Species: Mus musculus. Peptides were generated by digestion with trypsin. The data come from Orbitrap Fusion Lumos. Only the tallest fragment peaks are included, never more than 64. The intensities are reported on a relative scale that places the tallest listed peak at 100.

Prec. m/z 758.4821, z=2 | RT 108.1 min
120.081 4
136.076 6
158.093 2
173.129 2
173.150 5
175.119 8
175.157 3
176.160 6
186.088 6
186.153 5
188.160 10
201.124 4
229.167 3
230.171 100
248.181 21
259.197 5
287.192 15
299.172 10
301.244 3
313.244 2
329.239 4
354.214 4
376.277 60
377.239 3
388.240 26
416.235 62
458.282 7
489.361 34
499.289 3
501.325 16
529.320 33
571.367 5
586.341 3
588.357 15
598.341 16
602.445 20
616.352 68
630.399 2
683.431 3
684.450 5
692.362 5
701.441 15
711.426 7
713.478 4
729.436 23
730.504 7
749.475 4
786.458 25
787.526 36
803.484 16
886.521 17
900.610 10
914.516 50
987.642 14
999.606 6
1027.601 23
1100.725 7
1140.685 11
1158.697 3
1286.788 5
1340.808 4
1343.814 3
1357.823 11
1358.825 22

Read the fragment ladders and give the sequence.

The precursor has m/z 758.4821 and charge 2+, which gives a neutral mass of 1514.950 Da.

y series | from C-terminus | start H2O + H+ (19.018):
y1 376.277: +357.259 = K(+229.16)
y2 489.361: +113.084 = L/I
y3 602.445: +113.084 = L/I
y4 730.504: +128.059 = Q
y5 787.526: +57.022 = G
y6 900.610: +113.084 = L/I
y7 987.642: +87.032 = S
y8 1100.725: +113.083 = L/I
From the last y ion to the intact peptide (MH+): 415.23 = a gap that fits W, or A + D, or E + G, after taking off the terminal +229.16 (order open)

The b series is read from the N-terminus and starts from a proton (1.007):
b1 287.192: +286.185 = G with the terminal +229.16
b2 416.235: +129.043 = E
b3 529.320: +113.085 = L/I
b4 616.352: +87.032 = S
b5 729.436: +113.084 = L/I
b6 786.458: +57.022 = G
b7 914.516: +128.058 = Q
b8 1027.601: +113.085 = L/I
b9 1140.685: +113.084 = L/I
From the last b ion to the whole peptide (MH+, less water): 357.26 = K(+229.16)

Sequence matched: [TMT6plex]-GELSIGQLLK[TMT6plex] (theoretical mass 1514.944 Da). Caveat: nothing in these steps tells L from I.

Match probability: 99%
Fragment assignments: {"whole tag": 230.171, "b4": 616.352, "b2": 416.235, "y1": 376.277, "b7": 914.516, "y5": 787.526, "y2": 489.361, "b3": 529.320, "a2": 388.240, "b6": 786.458, "b8": 1027.601, "b5": 729.436, "y3": 602.445, "a7": 886.521, "a3": 501.325, "b4-H2O": 598.341, "a5": 701.441, "b1": 287.192, "a4": 588.357, "y7": 987.642, "b9": 1140.685, "y6": 900.610, "internal IGQ": 299.172, "y4": 730.504, "b5-H2O": 711.426, "y8": 1100.725, "internal GQ": 186.088, "a8": 999.606, "a1": 259.197, "internal LS": 201.124, "p-H2O²⁺": 749.475, "y4-NH3": 713.478, "internal LS-CO": 173.129, "internal GQ-CO": 158.093}